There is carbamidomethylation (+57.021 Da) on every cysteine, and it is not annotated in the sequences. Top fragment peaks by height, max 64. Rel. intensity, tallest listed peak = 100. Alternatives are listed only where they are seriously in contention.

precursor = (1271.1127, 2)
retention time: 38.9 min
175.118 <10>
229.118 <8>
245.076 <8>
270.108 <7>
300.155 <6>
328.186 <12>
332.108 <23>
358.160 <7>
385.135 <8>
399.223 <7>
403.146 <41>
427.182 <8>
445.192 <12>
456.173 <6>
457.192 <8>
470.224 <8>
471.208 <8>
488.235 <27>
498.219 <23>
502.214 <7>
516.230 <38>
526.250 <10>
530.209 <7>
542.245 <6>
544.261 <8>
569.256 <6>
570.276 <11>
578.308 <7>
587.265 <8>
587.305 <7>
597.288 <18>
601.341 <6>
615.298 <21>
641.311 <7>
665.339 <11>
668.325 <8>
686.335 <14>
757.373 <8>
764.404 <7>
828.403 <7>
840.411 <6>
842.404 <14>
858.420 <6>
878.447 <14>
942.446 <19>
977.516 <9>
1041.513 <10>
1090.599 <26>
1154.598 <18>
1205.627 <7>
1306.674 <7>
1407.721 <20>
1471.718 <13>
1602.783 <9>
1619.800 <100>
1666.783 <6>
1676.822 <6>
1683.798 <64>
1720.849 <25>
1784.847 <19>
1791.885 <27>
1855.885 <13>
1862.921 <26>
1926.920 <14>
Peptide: ASEDLVAATPDTTDLVNYSGAM[+15.9949]KR
Confidence: very strong, 99%
Also possible: -
Modified residues: oxidation on M22
Calculated monoisotopic mass: 2540.2064 Da
Share of listed intensity explained: 87%
Cleavages seen: 14 of 23
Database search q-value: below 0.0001
Stretches of unproven order: A1-D4, P10-D11, T12-D14, G20-K23
Peak assignments:
  175.118 y1
  578.308 y5
  665.339 y6
  828.403 y7
  942.446 y8
  1041.513 y9
  1154.598 y10
  1471.718 y13
  1683.798 y15
  842.404 y15^2+
  1784.847 y16
  1855.885 y17
  1926.920 y18
  403.146 b4
  516.230 b5
  615.298 b6
  686.335 b7
  757.373 b8
  858.420 b9
  601.341 y6-64
  764.404 y7-64
  878.447 y8-64
  977.516 y9-64
  1090.599 y10-64
  1205.627 y11-64
  1306.674 y12-64
  1407.721 y13-64
  1619.800 y15-64
  1666.783 y15-17
  1720.849 y16-64
  1791.885 y17-64
  1862.921 y18-64
  270.108 b3-18
  385.135 b4-18
  498.219 b5-18
  597.288 b6-18
  668.325 b7-18
  840.411 b9-18
  488.235 a5
  587.305 a6
  229.118 int(DL)
  245.076 int(ED)
  328.186 int(DLV)
  332.108 int(SED)
  358.160 int(EDL)
  399.223 int(DLVA)
  445.192 int(SEDL)
  530.209 int(PDTTD)

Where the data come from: The sample under study is from Prevotella intermedia ATCC 25611 = DSM 20706. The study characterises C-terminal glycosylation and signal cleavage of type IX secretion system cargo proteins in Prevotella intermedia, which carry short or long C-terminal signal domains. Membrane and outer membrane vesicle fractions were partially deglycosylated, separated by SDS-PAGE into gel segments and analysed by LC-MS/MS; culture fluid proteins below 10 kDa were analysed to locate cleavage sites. Experimental condition: strain: ATCC 25611; medium: brain-heart infusion and tryptic soy broth with hemin, vitamin K and cysteine; time: 24 h growth. Digestion of the proteins employed trypsin. MS used: Orbitrap Fusion Lumos.